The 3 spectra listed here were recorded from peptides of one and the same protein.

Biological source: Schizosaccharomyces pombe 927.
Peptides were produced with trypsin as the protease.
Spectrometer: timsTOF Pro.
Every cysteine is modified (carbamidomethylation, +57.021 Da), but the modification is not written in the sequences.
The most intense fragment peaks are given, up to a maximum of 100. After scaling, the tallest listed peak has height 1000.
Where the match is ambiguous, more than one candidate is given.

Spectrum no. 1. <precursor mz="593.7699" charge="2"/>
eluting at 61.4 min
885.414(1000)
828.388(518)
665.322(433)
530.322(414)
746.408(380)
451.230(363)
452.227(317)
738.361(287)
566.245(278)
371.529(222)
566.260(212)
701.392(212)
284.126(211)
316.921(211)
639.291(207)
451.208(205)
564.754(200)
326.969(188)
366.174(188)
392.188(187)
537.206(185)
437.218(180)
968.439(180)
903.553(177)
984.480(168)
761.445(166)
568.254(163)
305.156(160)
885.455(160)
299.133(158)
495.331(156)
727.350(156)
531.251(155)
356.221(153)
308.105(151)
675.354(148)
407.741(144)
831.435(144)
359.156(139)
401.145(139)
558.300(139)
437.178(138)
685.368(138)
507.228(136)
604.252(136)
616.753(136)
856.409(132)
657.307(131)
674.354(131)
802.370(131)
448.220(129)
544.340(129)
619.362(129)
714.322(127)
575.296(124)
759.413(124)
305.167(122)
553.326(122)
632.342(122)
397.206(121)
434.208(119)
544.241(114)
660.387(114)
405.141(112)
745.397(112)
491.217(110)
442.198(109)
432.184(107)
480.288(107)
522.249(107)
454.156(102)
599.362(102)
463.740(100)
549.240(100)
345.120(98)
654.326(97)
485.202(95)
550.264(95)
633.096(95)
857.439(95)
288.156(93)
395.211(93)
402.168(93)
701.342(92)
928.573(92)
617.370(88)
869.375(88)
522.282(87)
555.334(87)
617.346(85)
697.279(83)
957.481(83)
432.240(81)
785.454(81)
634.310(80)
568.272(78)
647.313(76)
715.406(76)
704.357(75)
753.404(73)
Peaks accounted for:
451.230,y3
566.260,y4
665.322,y5
828.388,y6
885.414,y7
984.480,y8
359.156,b4
434.208,y3-NH3
647.313,y5-H2O
284.126,b3-H2O
491.217,internal VDFE
Ranking:
* DSVGYVDFER - very strong, 99%

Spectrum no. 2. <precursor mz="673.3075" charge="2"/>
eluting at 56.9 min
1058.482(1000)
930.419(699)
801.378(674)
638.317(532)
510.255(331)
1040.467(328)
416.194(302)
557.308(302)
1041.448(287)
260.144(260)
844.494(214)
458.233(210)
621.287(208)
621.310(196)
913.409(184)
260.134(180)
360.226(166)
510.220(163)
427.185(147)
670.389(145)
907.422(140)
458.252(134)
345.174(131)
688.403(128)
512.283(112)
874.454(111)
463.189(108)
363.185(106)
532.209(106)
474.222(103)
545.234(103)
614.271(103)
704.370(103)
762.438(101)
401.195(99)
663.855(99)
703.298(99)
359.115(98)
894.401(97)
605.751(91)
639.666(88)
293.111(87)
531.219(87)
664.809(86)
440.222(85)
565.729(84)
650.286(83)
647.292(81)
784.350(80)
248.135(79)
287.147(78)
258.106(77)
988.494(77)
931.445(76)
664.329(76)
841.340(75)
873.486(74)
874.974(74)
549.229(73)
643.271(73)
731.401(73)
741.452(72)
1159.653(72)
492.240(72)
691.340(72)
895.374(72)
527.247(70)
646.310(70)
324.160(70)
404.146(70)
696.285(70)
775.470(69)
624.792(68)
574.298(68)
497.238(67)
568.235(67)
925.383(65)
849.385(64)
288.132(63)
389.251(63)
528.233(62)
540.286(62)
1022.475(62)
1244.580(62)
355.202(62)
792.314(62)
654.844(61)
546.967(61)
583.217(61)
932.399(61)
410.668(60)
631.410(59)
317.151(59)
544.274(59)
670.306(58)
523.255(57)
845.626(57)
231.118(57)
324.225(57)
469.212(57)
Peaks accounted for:
363.185,y3
510.255,y4
638.317,y5
801.378,y6
401.195,y6^2+
930.419,y7
1058.482,y8
288.132,b2
416.194,b3
545.234,b4
345.174,y3-H2O
492.240,y4-H2O
621.287,y5-NH3
784.350,y6-NH3
913.409,y7-NH3
1040.467,y8-H2O
1041.448,y8-NH3
614.271,y9-NH3^2+
260.144,a2
549.229,internal QEYQ
Ranking:
* TWQEYQFSEK - very strong, 99%

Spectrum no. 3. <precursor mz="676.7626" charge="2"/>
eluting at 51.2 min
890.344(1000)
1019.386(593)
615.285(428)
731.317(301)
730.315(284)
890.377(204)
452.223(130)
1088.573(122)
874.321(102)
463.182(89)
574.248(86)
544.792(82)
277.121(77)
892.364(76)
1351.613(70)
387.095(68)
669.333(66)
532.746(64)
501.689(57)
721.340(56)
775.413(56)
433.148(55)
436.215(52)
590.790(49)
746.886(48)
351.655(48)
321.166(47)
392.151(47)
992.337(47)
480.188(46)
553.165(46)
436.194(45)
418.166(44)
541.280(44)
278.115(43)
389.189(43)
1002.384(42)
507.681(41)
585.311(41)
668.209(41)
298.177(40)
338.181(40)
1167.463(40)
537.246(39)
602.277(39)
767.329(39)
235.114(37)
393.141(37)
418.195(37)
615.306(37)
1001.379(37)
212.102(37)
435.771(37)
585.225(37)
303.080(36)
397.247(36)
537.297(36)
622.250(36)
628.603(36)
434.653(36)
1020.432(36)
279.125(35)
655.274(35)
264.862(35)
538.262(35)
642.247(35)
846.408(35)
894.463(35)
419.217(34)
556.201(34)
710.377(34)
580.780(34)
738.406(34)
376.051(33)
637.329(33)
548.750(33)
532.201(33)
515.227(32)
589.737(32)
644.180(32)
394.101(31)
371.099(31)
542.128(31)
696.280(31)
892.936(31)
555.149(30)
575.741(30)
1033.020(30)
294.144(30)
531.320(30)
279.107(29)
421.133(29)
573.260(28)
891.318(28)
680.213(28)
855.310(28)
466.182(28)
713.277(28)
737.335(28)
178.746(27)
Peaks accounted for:
338.181,y2
452.223,y3
615.285,y4
730.315,y5
890.344,y6
1019.386,y7
463.182,b4
1001.379,y7-H2O
501.689,y7-NH3^2+
393.141,internal DYN
556.201,internal DYNY
1002.384,y7-H2O 13C
Ranking:
* ADFECDYNYR - very strong, 99%

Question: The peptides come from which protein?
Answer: Vacuolar protein sorting/targeting protein 10 (vps10, O42930).

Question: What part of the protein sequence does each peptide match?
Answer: DSVGYVDFER (1000-1009), TWQEYQFSEK (1161-1170), ADFECDYNYR (1279-1288).

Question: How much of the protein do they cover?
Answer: Residues covered: 30; residues in the protein: 1466; coverage: 2%.